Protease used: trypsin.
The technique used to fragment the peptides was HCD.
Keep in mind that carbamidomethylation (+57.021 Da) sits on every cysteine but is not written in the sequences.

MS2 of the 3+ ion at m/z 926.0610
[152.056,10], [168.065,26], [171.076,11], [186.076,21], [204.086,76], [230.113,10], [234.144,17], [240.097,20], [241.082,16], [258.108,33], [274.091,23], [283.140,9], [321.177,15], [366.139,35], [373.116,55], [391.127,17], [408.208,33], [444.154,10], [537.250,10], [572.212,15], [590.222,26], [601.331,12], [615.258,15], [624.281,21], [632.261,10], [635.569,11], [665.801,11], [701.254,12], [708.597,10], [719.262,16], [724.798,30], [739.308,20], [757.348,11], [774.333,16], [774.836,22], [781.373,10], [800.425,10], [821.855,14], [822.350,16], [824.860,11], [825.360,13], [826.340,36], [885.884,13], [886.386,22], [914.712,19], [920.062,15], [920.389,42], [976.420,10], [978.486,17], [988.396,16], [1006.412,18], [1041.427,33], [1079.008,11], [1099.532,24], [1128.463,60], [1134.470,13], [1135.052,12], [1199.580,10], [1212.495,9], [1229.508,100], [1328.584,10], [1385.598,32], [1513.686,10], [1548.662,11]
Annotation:
234.144,y2
321.177,y3
408.208,y4
537.250,y5
624.281,y6
739.308,y7
826.340,y8
1041.427,y10
1128.463,y11
1229.508,y12
615.258,y12^2+
1328.584,y13
1385.598,y14
821.855,y16^2+
885.884,y17^2+
391.127,b3
590.222,b5
719.262,b6
1006.412,b9
1134.470,b10
373.116,b3-H2O
444.154,b4-H2O
572.212,b5-H2O
701.254,b6-H2O
988.396,b9-H2O
920.062,parent-H2O^3+
920.389,parent-NH3^3+
230.113,QE-CO internal
240.097,QE-H2O internal
258.108,QE internal
822.350,y16^2+ iso1
886.386,y17^2+ iso1
Candidate: ENM[Oxidation]AQESSIQEQGVTSNTSDSESSSK
Match probability: 99%
Chemical formula: C106H174N32O53S | Intensity explained: 59% | Bonds covered: 17 of 25 | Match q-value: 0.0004 | Stretches of unproven order: E1-M3, A4-Q5, S7-I9, E11-Q12, N17-T18, S25-K26